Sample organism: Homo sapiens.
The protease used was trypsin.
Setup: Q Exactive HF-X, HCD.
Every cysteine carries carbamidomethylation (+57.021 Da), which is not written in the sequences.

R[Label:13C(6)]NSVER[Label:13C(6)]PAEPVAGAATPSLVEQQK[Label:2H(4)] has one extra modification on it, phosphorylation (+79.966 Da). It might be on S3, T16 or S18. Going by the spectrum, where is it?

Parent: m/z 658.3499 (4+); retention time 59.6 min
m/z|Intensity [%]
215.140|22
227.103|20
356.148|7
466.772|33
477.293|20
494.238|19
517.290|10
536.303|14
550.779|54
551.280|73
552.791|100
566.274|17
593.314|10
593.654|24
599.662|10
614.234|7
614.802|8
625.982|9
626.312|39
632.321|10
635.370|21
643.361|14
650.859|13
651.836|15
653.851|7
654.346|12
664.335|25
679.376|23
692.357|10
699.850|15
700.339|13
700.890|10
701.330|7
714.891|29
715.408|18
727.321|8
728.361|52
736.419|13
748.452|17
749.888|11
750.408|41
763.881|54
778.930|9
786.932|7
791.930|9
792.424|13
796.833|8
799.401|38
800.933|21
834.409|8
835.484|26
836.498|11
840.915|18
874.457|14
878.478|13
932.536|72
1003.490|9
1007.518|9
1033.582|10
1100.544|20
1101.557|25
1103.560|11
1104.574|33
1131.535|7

What is seen for b13^2+ at 728.361, b14^2+ at 763.881 and b15^2+ at 799.401 fits S3 and does not fit T16. Ion(s) b13^2+ at 728.361, b14^2+ at 763.881 and y8 at 932.536: match for S3, no match for S18. It sits on S3: R[Label:13C(6)]NS[Phospho]VER[Label:13C(6)]PAEPVAGAATPSLVEQQK[Label:2H(4)].

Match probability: 99%
Ions assigned: int. EP 227.103; y8^2+ 466.772; y9^2+ 517.290; y4 536.303; b9^2+ 566.274; b10^2+ 614.802; y5 635.370; y13-H2O^2+ 643.361; b12-H3PO4^2+ 650.859; precursor-H2O^4+ 653.851; int. PSLVEQ 654.346; b11^2+ 664.335; b13-H3PO4^2+ 679.376; b12^2+ 699.850; b14-H3PO4^2+ 714.891; b13^2+ 728.361; b6-H3PO4 736.419; y6 748.452; b14^2+ 763.881; b15^2+ 799.401; b16-H3PO4^2+ 800.933; b6 834.409; y7 835.484; b16-H2O^2+ 840.915; y8 932.536; y9 1033.582; b21-H2O^2+ 1103.560; b9 1131.535